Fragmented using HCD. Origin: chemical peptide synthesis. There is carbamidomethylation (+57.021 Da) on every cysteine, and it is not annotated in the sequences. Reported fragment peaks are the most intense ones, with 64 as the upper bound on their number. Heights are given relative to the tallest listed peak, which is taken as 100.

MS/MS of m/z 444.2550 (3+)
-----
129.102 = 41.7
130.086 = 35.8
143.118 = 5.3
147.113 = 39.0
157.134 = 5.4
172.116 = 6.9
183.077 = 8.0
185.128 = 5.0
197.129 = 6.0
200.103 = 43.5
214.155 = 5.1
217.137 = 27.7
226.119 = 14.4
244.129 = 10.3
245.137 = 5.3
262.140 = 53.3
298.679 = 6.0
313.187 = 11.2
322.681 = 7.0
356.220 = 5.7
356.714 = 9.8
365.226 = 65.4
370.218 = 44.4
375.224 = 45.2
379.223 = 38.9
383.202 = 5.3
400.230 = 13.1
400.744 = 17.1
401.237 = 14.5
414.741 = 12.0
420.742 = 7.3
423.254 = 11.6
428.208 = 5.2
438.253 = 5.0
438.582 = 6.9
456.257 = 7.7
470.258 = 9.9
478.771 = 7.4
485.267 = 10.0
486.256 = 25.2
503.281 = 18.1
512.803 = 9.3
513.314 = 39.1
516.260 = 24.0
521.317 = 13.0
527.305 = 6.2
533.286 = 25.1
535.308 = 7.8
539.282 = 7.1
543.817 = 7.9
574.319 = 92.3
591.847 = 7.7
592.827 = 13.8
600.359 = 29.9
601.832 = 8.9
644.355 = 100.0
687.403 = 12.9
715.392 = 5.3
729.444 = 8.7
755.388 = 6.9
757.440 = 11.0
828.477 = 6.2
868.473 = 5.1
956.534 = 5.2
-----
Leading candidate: MLRDKIAQIDK - 99%
Modified residues: none
Chemical formula: C57H103N17O17S
Calculated mass: 1329.7439 Da
Error: -0.5 ppm
Matched intensity: 76%
Bond coverage: 10 of 10
Precursor neutral mass: 1329.743 Da
Marked peaks: 147.113 -> y1 +K; 262.140 -> y2 +D; 375.224 -> y3 +I; 503.281 -> y4 +Q; 574.319 -> y5 +A; 687.403 -> y6 +I; 543.817 -> y9^2+ +RDK; 600.359 -> y10^2+ +L; 401.237 -> b3 +MLR; 516.260 -> b4 +D; 644.355 -> b5 +K; 322.681 -> b5^2+; 757.440 -> b6 +I; 379.223 -> b6^2+; 828.477 -> b7 +A; 414.741 -> b7^2+; 956.534 -> b8 +Q; 478.771 -> b8^2+; 535.308 -> b9^2+ +I; 592.827 -> b10^2+ +D; 129.102 -> y1-18; 130.086 -> y1-17; 244.129 -> y2-18; 485.267 -> y4-18; 486.256 -> y4-17; 591.847 -> y10-17^2+; 370.218 -> b6-18^2+; 470.258 -> b8-17^2+; 217.137 -> a2; 729.444 -> a6; 438.253 -> prec-18^3+; 438.582 -> prec-17^3+; 157.134 -> internal IA-28; 185.128 -> internal IA; 200.103 -> internal AQ; 313.187 -> internal IAQ; 400.230 -> internal RDK; 513.314 -> internal LRDK